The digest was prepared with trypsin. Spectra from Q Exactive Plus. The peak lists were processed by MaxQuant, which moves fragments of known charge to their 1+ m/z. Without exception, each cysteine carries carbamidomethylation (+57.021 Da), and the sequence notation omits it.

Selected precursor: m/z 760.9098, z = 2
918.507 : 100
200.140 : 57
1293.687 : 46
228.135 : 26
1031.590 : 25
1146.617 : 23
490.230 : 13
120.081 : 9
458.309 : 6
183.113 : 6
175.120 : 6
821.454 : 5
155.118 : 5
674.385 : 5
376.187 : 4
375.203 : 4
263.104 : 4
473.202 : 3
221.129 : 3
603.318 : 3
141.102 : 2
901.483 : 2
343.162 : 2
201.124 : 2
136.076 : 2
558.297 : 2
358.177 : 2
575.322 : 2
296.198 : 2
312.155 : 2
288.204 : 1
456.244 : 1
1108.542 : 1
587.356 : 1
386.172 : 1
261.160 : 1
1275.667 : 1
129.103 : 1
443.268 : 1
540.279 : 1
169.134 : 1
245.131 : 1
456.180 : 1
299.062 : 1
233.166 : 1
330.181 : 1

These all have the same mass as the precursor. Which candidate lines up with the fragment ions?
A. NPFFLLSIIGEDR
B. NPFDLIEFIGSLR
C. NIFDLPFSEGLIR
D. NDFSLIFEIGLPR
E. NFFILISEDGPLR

C
The b and y ion matches total 1 for A, 3 for B, 14 for C, 1 for D and 2 for E.

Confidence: 99%
Annotation:
ion	m/z
y1	175.120
y2	288.204
y4	458.309
y5	587.356
y6	674.385
y7	821.454
y8	918.507
y9	1031.590
y10	1146.617
y11	1293.687
b2	228.135
b3	375.203
b4	490.230
b5	603.318
y8-NH3	901.483
y11-H2O	1275.667
b3-NH3	358.177
b4-NH3	473.202
a2	200.140
a5	575.322
internal IF-CO	233.166
internal PF	245.131
internal IF	261.160
internal FD	263.104
internal IFD	376.187
immonium F	120.081